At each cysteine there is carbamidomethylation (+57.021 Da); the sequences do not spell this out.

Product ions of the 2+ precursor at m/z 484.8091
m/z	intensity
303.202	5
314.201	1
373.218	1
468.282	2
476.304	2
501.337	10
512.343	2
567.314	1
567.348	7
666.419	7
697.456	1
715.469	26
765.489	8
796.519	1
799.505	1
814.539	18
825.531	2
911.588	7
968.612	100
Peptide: GPVK[+86.0368]VVVGK
Posterior probability: 0.90
Modifications: hydroxyisobutyrylation on K4 | Chemical formula: C45H81N11O12 | Precursor mass error: -3.1 ppm | Bonds covered: 7 of 8 | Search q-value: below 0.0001 | Protein: Protein disulfide-isomerase A4 (Pdia4, P08003) | Location: 518-526 | Neutral mass: 967.604 Da
Fragment assignments:
303.202	5	y_3
314.201	1	unassigned
373.218	1	unassigned
468.282	2	b_4
476.304	2	prec-NH3²⁺
501.337	10	y_5
512.343	2	int. VK[+86.0368]VV
567.314	1	unassigned
567.348	7	b_5
666.419	7	b_6
697.456	1	unassigned
715.469	26	y_6
765.489	8	b_7
796.519	1	unassigned
799.505	1	unassigned
814.539	18	y_7
825.531	2	unassigned
911.588	7	y_8
968.612	100	prec

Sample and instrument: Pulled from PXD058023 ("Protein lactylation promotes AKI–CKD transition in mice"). The sample was prepared from Mus musculus. Sample conditions: material: kidney. Proteins were digested with trypsin. Instrument of acquisition: timsTOF Pro. The peak lists were processed by MaxQuant, which moves fragments of known charge to their 1+ m/z.